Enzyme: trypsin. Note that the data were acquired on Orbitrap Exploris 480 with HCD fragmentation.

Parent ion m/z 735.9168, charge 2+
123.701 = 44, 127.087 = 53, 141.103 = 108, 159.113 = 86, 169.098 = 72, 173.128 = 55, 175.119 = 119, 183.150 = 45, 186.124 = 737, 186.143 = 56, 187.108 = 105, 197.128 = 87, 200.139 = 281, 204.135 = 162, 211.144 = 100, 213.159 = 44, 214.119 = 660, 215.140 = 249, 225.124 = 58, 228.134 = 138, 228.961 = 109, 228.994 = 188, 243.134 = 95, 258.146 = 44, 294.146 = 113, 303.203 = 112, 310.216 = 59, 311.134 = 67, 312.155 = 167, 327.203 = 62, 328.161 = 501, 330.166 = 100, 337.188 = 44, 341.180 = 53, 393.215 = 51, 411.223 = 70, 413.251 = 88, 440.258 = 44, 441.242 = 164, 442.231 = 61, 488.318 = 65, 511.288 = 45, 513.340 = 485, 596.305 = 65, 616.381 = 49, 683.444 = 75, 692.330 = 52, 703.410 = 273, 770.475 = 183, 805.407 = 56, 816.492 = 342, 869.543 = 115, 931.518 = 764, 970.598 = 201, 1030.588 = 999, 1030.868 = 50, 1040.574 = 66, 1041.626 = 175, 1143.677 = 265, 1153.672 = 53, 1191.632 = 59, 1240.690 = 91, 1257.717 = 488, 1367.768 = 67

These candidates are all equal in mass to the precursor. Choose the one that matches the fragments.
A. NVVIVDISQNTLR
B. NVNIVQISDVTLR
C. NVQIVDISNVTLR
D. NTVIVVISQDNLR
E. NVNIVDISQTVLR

The answer is NVNIVDISQTVLR, option E. Per candidate, the matched b and y ions number 3 for A, 9 for B, 4 for C, 1 for D and 12 for E.

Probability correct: 0.99
Annotation:
y1: 175.119
a2: 186.124
int NI-CO: 200.139
int IV: 213.159
b2: 214.119
int NI: 228.134
b3-NH3: 311.134
int VNI: 327.203
b3: 328.161
a4: 413.251
b4: 441.242
int NIVD: 442.231
y4: 488.318
y5: 616.381
y6: 703.410
y7: 816.492
y8: 931.518
y9: 1030.588
y10: 1143.677
y11-NH3: 1240.690
y11: 1257.717